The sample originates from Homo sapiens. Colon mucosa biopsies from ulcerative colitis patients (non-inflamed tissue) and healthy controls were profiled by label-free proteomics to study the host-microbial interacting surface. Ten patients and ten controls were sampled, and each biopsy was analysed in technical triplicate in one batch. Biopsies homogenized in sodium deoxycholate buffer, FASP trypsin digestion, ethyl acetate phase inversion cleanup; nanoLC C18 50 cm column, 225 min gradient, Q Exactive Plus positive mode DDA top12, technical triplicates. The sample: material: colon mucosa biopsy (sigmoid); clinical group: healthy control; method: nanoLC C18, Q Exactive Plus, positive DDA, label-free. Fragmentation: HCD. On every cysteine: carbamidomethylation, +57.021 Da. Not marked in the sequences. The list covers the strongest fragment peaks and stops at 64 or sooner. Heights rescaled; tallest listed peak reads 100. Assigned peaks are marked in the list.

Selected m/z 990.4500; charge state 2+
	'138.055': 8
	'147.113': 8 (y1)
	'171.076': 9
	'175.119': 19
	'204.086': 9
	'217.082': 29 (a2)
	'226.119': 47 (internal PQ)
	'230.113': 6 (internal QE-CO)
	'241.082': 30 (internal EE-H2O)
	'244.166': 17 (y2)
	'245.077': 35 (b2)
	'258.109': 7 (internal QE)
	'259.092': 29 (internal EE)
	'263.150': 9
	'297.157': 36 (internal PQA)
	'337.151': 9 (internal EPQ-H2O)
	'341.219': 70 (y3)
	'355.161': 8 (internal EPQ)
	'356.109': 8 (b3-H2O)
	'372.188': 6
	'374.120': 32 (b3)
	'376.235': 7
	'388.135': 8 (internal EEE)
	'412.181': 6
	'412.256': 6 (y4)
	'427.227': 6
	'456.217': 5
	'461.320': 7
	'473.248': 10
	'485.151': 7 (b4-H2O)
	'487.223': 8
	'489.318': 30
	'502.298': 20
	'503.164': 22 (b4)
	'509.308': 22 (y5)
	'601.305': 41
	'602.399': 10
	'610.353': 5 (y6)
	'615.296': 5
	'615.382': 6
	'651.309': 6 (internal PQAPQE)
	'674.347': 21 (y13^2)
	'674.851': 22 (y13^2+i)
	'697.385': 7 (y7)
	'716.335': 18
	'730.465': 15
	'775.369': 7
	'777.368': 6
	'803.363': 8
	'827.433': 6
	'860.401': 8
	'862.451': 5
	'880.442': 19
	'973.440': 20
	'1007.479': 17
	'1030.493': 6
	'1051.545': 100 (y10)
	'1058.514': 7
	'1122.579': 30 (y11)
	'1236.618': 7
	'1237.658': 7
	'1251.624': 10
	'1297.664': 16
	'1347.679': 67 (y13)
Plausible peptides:
#1 DEEEEPQAPQESTPAPPK selected as M+1 (confidence 90%)
Modifications: none
Calculated monoisotopic mass: 1977.8803 Da
Matched intensity: 63%
From protein: ATP-dependent RNA helicase DDX39A (DDX39A, O00148)
Protein positions: 14-31
Taxon: Homo sapiens
Residues whose order the peaks leave open: D1-E2, P6-Q7, P9-E11